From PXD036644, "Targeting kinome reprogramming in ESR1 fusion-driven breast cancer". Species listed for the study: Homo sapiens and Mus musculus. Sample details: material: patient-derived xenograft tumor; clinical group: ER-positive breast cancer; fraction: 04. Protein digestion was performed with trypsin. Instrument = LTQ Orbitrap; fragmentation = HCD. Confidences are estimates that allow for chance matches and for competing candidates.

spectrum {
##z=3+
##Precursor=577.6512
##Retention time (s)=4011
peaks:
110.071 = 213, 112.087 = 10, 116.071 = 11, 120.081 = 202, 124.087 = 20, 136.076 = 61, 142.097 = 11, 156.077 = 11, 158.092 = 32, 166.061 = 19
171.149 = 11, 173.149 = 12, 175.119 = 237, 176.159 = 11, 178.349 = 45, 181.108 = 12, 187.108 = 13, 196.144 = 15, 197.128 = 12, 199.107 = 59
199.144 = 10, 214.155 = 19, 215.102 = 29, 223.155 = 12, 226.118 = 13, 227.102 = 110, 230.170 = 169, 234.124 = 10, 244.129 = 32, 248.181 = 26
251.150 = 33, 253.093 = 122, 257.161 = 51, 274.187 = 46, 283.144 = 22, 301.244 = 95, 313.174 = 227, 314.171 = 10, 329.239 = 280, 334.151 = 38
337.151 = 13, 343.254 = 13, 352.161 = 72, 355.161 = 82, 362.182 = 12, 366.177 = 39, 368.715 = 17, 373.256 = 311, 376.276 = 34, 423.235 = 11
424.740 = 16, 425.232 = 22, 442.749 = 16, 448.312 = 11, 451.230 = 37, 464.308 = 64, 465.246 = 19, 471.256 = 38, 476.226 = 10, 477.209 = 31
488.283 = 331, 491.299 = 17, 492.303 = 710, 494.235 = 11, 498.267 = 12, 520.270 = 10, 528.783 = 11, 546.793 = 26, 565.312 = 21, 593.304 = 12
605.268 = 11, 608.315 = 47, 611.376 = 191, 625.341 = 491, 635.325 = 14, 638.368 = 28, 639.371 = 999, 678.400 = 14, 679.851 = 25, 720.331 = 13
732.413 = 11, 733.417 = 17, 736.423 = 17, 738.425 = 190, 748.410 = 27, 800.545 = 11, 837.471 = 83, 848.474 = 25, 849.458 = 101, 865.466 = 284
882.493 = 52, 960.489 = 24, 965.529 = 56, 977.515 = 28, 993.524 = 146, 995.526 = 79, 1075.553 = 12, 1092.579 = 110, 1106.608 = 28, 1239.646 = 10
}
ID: (+229.16)-VYFPEQIHDVVR
Probability: 0.99
Chemical formula: C78[13C]4H124N19[15N]O21
Calculated mass: 1729.9354 Da
Precursor error: -2.1 ppm
Intensity explained: 90%
Bond coverage: 11 of 11
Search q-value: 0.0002
From protein: Neutral cholesterol ester hydrolase 1 (NCEH1, Q6PIU2)
Protein positions: 153-164
Protein's organism: Homo sapiens
Order not shown by the fragments: none
Explained peaks: imm H = 110.071; imm R-17 = 112.087; imm F = 120.081; imm Y = 136.076; y1-17 = 158.092; int VV-28 = 171.149; y1 = 175.119; int DV-28 = 187.108; int PE-28 = 199.107; int VV = 199.144; int DV = 215.102; int IH-28 = 223.155; int PE = 227.102; intact tag = 230.170; int IH = 251.150; int HD = 253.093; y2-17 = 257.161; y2 = 274.187; a1 = 301.244; y5^2 = 313.174; int DVV = 314.171; b1 = 329.239; int PEQ-18 = 337.151; int HDV = 352.161; int PEQ = 355.161; int IHD = 366.177; y3 = 373.256; y7-18^2 = 424.740; y7-17^2 = 425.232; int HDVV = 451.230; a2 = 464.308; int IHDV = 465.246; y4-17 = 471.256; y4 = 488.283; b2 = 492.303; int QIHD = 494.235; y8^2 = 498.267; y9^2 = 546.793; y5-17 = 608.315; a3 = 611.376; y5 = 625.341; b3 = 639.371; b9^2 = 679.851; int PEQIHD = 720.331; b4 = 736.423; y6 = 738.425; a5 = 837.471; y7-18 = 848.474; y7-17 = 849.458; b5 = 865.466; a6 = 965.529; y8-18 = 977.515; b6 = 993.524; y8 = 995.526; y9-17 = 1075.553; y9 = 1092.579; b7 = 1106.608; y10 = 1239.646